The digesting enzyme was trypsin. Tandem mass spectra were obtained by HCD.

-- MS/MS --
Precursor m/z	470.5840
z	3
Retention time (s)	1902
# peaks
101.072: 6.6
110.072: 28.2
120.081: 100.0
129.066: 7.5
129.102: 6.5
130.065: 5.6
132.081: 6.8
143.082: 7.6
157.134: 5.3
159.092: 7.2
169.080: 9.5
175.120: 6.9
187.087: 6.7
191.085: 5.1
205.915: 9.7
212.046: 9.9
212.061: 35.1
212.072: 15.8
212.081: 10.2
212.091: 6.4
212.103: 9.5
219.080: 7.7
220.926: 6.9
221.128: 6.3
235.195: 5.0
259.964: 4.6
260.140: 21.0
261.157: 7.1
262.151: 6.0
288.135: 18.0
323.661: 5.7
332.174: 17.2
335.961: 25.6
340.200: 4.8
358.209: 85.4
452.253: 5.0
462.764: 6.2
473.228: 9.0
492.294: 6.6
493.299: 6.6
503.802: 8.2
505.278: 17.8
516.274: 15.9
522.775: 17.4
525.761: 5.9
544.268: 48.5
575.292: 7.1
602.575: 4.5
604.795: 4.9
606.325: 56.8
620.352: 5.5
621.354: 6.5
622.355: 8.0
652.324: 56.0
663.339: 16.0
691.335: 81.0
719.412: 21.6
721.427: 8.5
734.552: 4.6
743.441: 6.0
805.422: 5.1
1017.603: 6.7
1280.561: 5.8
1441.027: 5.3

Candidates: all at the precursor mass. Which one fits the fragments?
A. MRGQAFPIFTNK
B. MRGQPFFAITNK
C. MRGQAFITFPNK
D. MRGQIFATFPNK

C, namely MRGQAFITFPNK. b and y ions with a match: 7 for A, 3 for B, 9 for C and 6 for D.

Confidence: 99%
Identified fragments:
101.072,Q immonium
120.081,F immonium
129.102,y1-H2O
212.103,int. PN
261.157,y2
340.200,y3-H2O
358.209,y3
473.228,b4
505.278,y4
516.274,a5
544.268,b5
575.292,b10²⁺
606.325,y5
663.339,a6
691.335,b6
719.412,y6